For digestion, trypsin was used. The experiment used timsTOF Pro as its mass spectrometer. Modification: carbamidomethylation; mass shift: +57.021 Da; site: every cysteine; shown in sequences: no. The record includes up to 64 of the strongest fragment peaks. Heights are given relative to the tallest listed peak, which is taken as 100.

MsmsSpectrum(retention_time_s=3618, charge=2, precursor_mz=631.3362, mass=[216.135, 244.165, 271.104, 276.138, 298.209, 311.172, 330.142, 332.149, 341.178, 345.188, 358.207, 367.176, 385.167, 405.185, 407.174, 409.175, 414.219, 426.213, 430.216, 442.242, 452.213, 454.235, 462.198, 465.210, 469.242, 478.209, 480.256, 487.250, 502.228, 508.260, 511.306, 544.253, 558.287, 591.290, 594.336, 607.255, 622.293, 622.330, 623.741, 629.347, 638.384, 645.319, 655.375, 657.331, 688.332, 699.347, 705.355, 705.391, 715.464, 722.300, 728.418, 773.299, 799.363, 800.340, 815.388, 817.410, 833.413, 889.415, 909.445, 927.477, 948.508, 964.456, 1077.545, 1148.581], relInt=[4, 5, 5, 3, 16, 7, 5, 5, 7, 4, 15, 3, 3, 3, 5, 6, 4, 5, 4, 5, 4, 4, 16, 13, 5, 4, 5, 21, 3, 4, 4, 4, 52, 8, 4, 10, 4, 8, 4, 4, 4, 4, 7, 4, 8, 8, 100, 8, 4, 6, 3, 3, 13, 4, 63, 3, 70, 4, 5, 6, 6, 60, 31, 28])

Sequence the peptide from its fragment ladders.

Precursor (2+) at m/z 631.3362: neutral mass 1260.658 Da.

For the y series, read from the C-terminus and start from water plus a proton (19.018):
y2 244.165: +225.147 = possibly K + P (order not shown)
y3 358.207: +114.042 = N
y4 487.250: +129.043 = E
y5 558.287: +71.037 = A
y6 705.355: +147.068 = F
y7 833.413: +128.058 = Q
y8 964.456: +131.043 = M
y9 1077.545: +113.089 = L/I
y10 1148.581: +71.036 = A
Interval from the last y ion to the full peptide (MH+): 113.08 = L/I

These steps get as far as LALMQFAEN<225.147>, leaving the gaps open. L = Leu or Ile.

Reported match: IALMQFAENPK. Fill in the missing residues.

225.147 = PK (calculated 225.148)
The peptide's calculated mass is 1260.654 Da.

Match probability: 99%
Labelled peaks:
705.36  y6
833.41  y7
964.46  y8
558.29  y5
1077.55  y9
1148.58  y10
487.25  y4
298.21  b3
462.20  internal FAEN
358.21  y3
688.33  y6-17
622.33  prec-18^2
341.18  y3-17
244.17  y2
469.24  y4-18
407.17  internal MQF
478.21  internal MQFA